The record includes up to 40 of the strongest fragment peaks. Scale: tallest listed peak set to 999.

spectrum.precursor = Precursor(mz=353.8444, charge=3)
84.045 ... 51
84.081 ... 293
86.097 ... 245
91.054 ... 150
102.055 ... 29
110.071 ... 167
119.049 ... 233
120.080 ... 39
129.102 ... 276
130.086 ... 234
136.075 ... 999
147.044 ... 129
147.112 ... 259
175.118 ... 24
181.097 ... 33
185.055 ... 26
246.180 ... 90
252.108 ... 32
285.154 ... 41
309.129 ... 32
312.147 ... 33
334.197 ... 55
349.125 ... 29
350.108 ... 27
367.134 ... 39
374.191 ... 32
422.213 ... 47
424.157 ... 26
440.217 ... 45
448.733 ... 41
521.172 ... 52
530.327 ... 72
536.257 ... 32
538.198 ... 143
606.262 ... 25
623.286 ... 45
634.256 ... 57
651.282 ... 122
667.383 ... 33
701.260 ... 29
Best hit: YDNHGNIVK
Posterior probability: 99%
PTMs: none
Precursor mass error: -3.0 ppm
Explained intensity: 70%
Bond coverage: 6 of 8
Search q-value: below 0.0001
Observed mass: 1058.511 Da
Order not fixed by the main ion series: D2-N3, G5-N6
Assigned peaks: immonium K-NH3 = 84.081; immonium L/I = 86.097; immonium H = 110.071; y1-H2O = 129.102; y1-NH3 = 130.086; immonium Y = 136.075; y1 = 147.112; y2 = 246.180; internal NH = 252.108; internal GNI = 285.154; internal NHG = 309.129; y6++ = 334.197; internal DNH = 367.134; internal HGNI = 422.213; internal DNHG = 424.157; y8-NH3++ = 440.217; y8++ = 448.733; y5 = 530.327; y6 = 667.383; b6 = 701.260

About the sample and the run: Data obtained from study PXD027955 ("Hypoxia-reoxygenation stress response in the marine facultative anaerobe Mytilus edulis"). Source species: Mytilus edulis. Sample details: material: digestive gland mitochondria; extract: phosphoprotein enrichment; treatment: normoxic control. The proteins had been digested by trypsin. Mass spectrometer used: Q Exactive.